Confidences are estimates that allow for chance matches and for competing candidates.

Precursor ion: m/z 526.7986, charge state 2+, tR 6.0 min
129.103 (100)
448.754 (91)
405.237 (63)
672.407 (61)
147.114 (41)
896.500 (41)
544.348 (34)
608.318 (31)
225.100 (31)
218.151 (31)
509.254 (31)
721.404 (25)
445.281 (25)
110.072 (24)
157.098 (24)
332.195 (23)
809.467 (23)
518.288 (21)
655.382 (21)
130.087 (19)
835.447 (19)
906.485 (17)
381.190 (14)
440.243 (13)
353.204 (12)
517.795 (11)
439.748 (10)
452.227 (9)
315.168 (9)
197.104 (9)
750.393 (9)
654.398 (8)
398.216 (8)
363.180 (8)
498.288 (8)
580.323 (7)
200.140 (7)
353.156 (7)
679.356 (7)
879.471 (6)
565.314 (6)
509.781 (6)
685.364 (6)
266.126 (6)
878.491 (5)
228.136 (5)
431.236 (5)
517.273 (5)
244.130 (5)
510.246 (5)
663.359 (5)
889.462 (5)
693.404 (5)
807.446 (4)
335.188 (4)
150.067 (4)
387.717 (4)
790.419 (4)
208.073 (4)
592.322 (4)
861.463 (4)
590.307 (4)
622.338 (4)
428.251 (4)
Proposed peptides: {"GVSHQVLNAK": 0.99}
Elemental formula: C45H77N15O14
Calculated monoisotopic mass: 1051.5774 Da
Mass error: +4.9 ppm
Share of listed intensity explained: 89%
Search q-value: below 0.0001
From protein: Protein translocase subunit SecA (secA, A0ABM9R9V2)
Location: 455-464
Protein's organism: Acididesulfobacillus acetoxydans
Neutral mass: 1051.583 Da
Order not fixed by the main ion series: none
What each peak is: [(110.072, "imm. H"), (129.103, "a2+"), (130.087, "y1-NH3+"), (147.114, "y1+"), (157.098, "b2+"), (197.104, "int. SH-CO"), (200.140, "y2-H2O+"), (218.151, "y2+"), (225.100, "int. SH"), (228.136, "int. QV"), (244.130, "b3+"), (266.126, "int. HQ"), (315.168, "y3-NH3+"), (332.195, "y3+"), (363.180, "b4-H2O+"), (381.190, "b4+"), (405.237, "y7++"), (428.251, "y4-NH3+"), (439.748, "y8-H2O++"), (440.243, "y8-NH3++"), (445.281, "y4+"), (448.754, "y8++"), (452.227, "int. VSHQ"), (498.288, "y9++"), (509.254, "b5+"), (517.795, "prec-H2O++"), (518.288, "prec-NH3++"), (544.348, "y5+"), (580.323, "a6+"), (590.307, "b6-H2O+"), (608.318, "b6+"), (655.382, "y6-NH3+"), (672.407, "y6+"), (693.404, "a7+"), (721.404, "b7+"), (807.446, "a8+"), (809.467, "y7+"), (835.447, "b8+"), (878.491, "y8-H2O+"), (879.471, "y8-NH3+"), (889.462, "b9-NH3+"), (896.500, "y8+"), (906.485, "b9+")]

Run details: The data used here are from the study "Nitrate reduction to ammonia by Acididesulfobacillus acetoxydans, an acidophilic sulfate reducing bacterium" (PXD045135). The origin of the sample is Acididesulfobacillus acetoxydans. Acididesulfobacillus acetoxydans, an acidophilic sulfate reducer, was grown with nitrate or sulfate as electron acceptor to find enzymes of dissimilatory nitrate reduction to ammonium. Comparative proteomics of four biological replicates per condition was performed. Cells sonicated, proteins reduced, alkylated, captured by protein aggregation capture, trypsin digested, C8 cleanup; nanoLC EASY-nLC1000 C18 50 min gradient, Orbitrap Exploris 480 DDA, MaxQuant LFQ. Sample details: strain: DSM 29876; material: cells; medium: anoxic basal medium with glycerol and yeast extract; time: mid-exponential phase; treatment: nitrate as electron acceptor (20 mM nitrate). Digestion of the proteins employed trypsin. MS2 spectra: HCD, acquired on Orbitrap Exploris 480.